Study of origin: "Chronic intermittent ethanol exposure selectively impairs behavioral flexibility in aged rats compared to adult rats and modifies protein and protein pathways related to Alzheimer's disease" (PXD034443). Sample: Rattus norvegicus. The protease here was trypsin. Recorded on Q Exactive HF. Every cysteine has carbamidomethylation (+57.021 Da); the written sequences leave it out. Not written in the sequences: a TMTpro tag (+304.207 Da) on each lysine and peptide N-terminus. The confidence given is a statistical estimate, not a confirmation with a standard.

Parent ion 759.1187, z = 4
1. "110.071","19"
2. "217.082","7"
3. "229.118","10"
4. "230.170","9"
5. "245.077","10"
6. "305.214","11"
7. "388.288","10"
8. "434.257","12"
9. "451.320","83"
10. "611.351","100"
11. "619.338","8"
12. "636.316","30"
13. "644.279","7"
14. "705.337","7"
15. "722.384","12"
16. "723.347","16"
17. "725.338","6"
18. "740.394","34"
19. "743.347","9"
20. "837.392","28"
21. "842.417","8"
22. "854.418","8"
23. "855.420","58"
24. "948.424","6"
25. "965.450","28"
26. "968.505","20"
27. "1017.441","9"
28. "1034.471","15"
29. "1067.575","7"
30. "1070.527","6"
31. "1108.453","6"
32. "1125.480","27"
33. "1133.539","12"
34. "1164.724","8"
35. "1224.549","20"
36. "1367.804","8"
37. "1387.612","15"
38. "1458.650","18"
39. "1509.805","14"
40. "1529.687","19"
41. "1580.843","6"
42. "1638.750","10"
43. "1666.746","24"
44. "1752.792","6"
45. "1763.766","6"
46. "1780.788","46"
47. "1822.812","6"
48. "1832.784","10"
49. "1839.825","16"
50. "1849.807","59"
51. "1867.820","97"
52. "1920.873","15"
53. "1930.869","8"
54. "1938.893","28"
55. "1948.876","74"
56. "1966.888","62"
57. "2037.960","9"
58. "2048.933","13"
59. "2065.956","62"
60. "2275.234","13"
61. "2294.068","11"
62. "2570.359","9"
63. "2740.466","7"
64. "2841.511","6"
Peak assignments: y2 = 611.351 | b14 = 1867.820 | y1 = 451.320 | b15-H2O = 1948.876 | b15 = 1966.888 | b16 = 2065.956 | b14-H2O = 1849.807 | y4 = 855.420 | b13 = 1780.788 | y3 = 740.394 | b3 = 636.316 | a15 = 1938.893 | b6 = 965.450 | b5 = 837.392 | b7 = 1125.480 | b12 = 1666.746 | b8 = 1224.549 | y5 = 968.505 | b11 = 1529.687 | H immonium = 110.071 | b10 = 1458.650 | b4 = 723.347 | a14 = 1839.825 | b9 = 1387.612 | b16-NH3 = 2048.933 | b1 = 434.257 | y3-H2O = 722.384 | tag ion = 305.214 | b18 = 2294.068 | int DE = 245.077 | a12 = 1638.750 | int ID = 229.118 | a16 = 2037.960 | int DE-CO = 217.082 | y6 = 1067.575 | b4-H2O = 705.337 | a13 = 1752.792 | b7-NH3 = 1108.453 | b13-NH3 = 1763.766 | b6-NH3 = 948.424
First choice: ESN[+0.9840]SNQCVYAAHNSVVIDECK (prob. 98%)
Modifications: deamidation on N3
Calculated monoisotopic mass: 3032.4465 Da
Mass error: -0.3 ppm
Share of listed intensity explained: 84%
Bonds covered: 19 of 20
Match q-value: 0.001
Precursor neutral mass: 3032.446 Da